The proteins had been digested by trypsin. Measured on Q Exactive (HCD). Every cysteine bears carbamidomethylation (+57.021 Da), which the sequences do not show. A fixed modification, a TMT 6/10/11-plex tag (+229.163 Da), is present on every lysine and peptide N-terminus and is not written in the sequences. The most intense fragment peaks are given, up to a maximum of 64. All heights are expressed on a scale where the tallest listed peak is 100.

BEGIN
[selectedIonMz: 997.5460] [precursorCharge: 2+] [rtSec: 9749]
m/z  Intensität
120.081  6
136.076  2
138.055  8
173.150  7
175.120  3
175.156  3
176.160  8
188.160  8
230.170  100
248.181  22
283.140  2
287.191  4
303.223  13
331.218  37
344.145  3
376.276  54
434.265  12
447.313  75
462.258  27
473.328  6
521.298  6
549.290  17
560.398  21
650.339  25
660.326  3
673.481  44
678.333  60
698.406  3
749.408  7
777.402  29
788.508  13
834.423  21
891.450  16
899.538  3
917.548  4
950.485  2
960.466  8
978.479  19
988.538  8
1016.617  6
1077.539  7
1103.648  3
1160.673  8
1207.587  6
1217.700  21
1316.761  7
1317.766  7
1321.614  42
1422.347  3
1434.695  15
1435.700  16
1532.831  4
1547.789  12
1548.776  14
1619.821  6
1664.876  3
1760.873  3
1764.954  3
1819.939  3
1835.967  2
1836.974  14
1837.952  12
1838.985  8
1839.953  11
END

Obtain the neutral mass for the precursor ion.
1993.077 Da = 2 × (m/z − 1.00728).

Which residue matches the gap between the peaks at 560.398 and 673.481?
The interval measures 113.083 and matches leucine or isoleucine (L/I), residue mass 113.084.

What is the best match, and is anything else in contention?
TMSEVGGSVEDLIAK
Conf.: 99%

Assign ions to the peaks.
tag ion 230.170, a1 303.223, b1 331.218, int(VED) 344.145, y1 376.276, a2 434.265, y2 447.313, b2 462.258, a3 521.298, b3 549.290, y3 560.398, a4 650.339, b4-H2O 660.326, y4 673.481, b4 678.333, a5 749.408, b5 777.402, y5 788.508, b6 834.423, b7 891.450, y6-H2O 899.538, y6 917.548, a8 950.485, b8-H2O 960.466, b8 978.479, precursor-H2O++ 988.538, y7 1016.617, b9 1077.539, y8 1103.648, y9 1160.673, y10 1217.700, y11 1316.761, y11 M+1 1317.766, b11 1321.614, b12 1434.695, b12 M+1 1435.700, y13 1532.831, b13 1547.789